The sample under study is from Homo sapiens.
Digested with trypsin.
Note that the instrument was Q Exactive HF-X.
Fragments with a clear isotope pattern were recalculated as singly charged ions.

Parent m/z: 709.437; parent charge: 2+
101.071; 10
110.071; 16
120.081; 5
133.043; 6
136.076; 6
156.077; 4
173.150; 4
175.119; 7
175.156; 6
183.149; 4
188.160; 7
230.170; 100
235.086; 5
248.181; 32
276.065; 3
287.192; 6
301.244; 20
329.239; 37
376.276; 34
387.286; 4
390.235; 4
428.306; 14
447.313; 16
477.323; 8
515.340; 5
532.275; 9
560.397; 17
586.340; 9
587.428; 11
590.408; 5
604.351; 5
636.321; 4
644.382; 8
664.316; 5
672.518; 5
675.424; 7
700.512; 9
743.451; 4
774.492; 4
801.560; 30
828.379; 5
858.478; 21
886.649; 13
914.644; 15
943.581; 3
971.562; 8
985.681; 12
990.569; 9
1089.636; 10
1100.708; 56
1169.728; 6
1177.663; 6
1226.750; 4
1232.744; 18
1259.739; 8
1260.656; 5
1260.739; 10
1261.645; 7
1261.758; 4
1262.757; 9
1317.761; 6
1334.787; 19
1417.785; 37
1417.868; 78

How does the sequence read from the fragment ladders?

In neutral form, the 2+ precursor at m/z 709.437 has a mass of 1416.859 Da.

Here is the y series, read from the C-terminus and starting from water plus a proton (19.018):
y1 376.276: +357.258 = K(+229.16)
y2 447.313: +71.037 = A
y3 560.397: +113.084 = L/I
y4 675.424: +115.027 = D
y5 774.492: +99.068 = V
y7 990.569: +216.077 = a gap that could be D + T, or E + S
y8 1089.636: +99.067 = V
Difference between MH+ and the last y ion: 328.23 = V with the terminal +229.16

From a start of one proton (1.007), the b ions read from the N-terminal end:
b1 329.239: +328.232 = V with the terminal +229.16
b2 428.306: +99.067 = V
b3 515.340: +87.034 = S
b4 644.382: +129.042 = E
b5 743.451: +99.069 = V
b6 858.478: +115.027 = D
b7 971.562: +113.084 = L/I
From the end of the b ladder to the whole peptide (MH+, less water): 428.29 = a gap that could be A + K(+229.16)

The match is the peptide [+229.1629]-VVSEVDIAK[+229.1629]. Its calculated mass is 1416.859 Da. Caveat: nothing in these steps tells L from I.

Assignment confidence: 99%
Peak labels: 230.170 tag ion; 301.244 a1; 329.239 b1; 376.276 y1; 428.306 b2; 447.313 y2; 515.340 b3; 560.397 y3; 644.382 b4; 675.424 y4; 743.451 b5; 774.492 y5; 858.478 b6; 971.562 b7; 990.569 y7; 1089.636 y8; 1417.868 precursor